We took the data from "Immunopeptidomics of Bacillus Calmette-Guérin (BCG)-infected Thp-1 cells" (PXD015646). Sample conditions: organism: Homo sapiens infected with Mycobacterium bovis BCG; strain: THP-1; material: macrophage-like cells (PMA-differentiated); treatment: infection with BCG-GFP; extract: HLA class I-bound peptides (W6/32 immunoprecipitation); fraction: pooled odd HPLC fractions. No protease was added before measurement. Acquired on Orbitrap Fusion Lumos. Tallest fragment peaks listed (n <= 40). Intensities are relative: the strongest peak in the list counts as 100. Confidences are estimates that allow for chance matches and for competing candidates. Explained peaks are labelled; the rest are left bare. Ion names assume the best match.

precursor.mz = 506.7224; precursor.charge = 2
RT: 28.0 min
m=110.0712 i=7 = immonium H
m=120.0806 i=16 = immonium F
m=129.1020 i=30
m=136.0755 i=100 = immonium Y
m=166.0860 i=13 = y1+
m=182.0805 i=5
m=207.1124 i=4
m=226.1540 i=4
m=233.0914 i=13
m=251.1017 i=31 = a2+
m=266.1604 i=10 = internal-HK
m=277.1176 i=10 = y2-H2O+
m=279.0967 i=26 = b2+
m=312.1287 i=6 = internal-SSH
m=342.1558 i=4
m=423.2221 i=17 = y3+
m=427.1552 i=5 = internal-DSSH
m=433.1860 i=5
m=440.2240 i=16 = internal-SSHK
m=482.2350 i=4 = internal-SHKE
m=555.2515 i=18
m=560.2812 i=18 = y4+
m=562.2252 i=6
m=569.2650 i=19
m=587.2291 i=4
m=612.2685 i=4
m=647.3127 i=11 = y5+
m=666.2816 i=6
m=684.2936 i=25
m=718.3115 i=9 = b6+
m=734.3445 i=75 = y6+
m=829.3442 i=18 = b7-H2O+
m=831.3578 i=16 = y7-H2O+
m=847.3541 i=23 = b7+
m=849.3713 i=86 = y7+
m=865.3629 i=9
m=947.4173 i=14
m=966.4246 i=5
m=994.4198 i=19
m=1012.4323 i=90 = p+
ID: YDSSHKEF
How sure: 99%
Chemical formula: C45H61N11O16 | Intensity explained: 76% | Precursor neutral mass: 1011.430 Da | Residues the ladder does not order: none